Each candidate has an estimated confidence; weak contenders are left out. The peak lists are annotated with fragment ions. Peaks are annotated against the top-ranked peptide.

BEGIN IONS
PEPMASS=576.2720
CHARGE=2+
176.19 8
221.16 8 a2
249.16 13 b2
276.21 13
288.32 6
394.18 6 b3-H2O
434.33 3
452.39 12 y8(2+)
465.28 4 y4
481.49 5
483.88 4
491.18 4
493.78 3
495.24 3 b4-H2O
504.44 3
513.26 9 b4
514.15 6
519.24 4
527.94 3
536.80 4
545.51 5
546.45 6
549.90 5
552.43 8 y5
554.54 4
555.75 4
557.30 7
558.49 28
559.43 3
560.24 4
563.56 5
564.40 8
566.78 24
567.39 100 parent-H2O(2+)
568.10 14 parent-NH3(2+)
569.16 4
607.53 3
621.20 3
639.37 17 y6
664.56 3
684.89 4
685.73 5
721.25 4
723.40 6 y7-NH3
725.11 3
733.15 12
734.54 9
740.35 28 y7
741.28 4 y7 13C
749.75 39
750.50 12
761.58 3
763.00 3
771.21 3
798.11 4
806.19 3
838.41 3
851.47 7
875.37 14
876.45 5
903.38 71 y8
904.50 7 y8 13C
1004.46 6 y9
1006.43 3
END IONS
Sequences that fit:
1. FTYTSSFGNK | 99%
Modified residues: none | Chemical formula: C53H74N12O17 | Theoretical neutral mass: 1150.5295 Da | Error: -0.0 ppm | Explained intensity: 50% | Cleavages seen: 6 of 9 | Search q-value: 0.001 | Stretches of unproven order: F7-K10

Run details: Species in the dataset: Bathymodiolus thermophilus and Bathymodiolus azoricus. The protein sample was treated with trypsin for digestion. Fragments were measured at unit resolution, so match them within 0.5 m/z.